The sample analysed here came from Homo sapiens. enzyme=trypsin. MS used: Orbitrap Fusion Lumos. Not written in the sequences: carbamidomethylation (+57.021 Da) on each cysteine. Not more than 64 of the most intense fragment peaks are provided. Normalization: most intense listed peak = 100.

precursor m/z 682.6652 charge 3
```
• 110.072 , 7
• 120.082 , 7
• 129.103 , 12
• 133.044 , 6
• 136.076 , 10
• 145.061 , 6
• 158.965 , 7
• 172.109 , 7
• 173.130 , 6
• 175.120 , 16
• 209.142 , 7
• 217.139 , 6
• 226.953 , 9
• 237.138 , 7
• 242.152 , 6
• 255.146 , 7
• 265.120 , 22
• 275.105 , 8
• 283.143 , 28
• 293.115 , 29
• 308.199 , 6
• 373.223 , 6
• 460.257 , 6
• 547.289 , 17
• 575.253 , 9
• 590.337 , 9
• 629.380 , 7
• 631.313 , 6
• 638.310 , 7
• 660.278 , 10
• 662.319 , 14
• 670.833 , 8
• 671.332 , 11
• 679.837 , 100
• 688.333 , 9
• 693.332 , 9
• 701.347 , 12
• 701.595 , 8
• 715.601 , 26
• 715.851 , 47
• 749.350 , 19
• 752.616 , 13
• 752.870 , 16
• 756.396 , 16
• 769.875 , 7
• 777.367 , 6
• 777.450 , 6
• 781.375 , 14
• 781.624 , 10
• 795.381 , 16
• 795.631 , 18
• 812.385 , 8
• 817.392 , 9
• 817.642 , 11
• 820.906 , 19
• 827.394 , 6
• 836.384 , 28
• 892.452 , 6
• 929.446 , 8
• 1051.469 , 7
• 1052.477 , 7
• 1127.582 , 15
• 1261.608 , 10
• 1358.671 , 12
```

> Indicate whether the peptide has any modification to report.
None to report.

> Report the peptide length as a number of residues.
Number of residues: 19.

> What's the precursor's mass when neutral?
Applying (m/z − 1.00728) × 3 yields 2044.974 Da.

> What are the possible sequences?
EYIPGQPPLSQSSDSSPTR, probability 99%

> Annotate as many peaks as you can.
136.076 = imm(Y), 175.120 = y1+, 265.120 = a2+, 275.105 = b2-H2O+, 283.143 = int PGQ, 293.115 = b2+, 308.199 = int PPL, 373.223 = y3+, 460.257 = y4+, 547.289 = y5+, 590.337 = int PGQPPL, 631.313 = y12++, 662.319 = y6+, 670.833 = y13-H2O++, 671.332 = y13-NH3++, 679.837 = y13++, 688.333 = b6+, 749.350 = y7+, 812.385 = y16-NH3++, 820.906 = y16++, 836.384 = y8+, 1051.469 = y10+, 1052.477 = y10+ 13C, 1261.608 = y12+, 1358.671 = y13+

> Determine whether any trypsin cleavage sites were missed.
The peptide contains none.